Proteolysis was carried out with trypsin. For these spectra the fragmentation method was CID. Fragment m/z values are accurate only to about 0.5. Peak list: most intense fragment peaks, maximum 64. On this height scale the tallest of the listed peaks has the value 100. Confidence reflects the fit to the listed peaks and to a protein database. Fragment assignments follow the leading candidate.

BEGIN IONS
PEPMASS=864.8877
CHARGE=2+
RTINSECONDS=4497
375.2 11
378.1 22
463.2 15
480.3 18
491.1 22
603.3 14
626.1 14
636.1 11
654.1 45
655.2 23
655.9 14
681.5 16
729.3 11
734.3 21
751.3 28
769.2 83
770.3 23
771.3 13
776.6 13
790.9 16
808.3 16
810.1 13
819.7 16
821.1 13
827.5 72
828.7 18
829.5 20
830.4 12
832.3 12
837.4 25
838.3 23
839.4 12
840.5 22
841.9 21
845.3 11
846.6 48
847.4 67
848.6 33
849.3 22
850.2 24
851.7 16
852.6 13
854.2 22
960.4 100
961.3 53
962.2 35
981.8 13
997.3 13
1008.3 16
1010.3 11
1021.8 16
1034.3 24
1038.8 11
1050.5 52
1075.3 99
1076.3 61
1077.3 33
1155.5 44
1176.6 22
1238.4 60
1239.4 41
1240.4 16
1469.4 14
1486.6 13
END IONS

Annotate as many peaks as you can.
375.2 y3+ +DIK, 603.3 y5+ +DL, 960.4 y8+ +PME, 1075.3 y9+ +D, 1238.4 y10+ +Y, 378.1 b3+ +FDD, 491.1 b4+ +L, 654.1 b5+ +Y, 769.2 b6+ +D, 997.3 b8+ +PM, 1469.4 b12+, 845.3 y7-H2O+, 636.1 b5-H2O+, 655.2 b5+ isotope, 770.3 b6+ isotope, 961.3 y8+ isotope, 1076.3 y9+ isotope, 1239.4 y10+ isotope

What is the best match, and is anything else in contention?
FDDLYDPMEDLDIK
Posterior probability: 99%
Alternative assignments: -

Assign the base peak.
At m/z 960.4 the ion is y8+, which denotes the last 8 residues (PMEDLDIK), charge 1+.

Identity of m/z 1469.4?
m/z 1469.4 is labelled b12+, which refers to the first 12 residues (FDDLYDPMEDLD), charge 1+.

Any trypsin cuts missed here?
There are none.